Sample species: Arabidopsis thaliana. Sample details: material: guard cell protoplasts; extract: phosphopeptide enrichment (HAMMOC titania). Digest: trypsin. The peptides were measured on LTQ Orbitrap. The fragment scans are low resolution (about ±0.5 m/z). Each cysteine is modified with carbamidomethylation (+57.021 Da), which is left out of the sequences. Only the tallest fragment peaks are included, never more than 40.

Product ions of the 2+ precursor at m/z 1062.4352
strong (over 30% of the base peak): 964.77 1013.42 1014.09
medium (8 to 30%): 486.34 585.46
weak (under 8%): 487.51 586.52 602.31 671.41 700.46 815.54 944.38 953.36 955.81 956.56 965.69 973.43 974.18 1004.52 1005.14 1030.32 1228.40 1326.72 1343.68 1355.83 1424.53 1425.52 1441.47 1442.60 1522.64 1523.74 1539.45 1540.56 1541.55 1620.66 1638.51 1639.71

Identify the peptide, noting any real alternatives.
* RFAQVS[+79.9663]S[+79.9663]DEEDDVPITR | 99%

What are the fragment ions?
1013.42: precursor-H3PO4 2+
585.46: y5 or b5-NH3
486.34: y4 or b4-NH3
1638.51: b13
1540.56: b13-H3PO4
1541.55: b13-H3PO4 M+1
1539.45: b12
1441.47: b12-H3PO4
700.46: y6
1442.60: b12-H3PO4 M+1
815.54: y7
953.36: b8-H3PO4
671.41: b6-H3PO4
1620.66: b13-H2O
1523.74: y13-H3PO4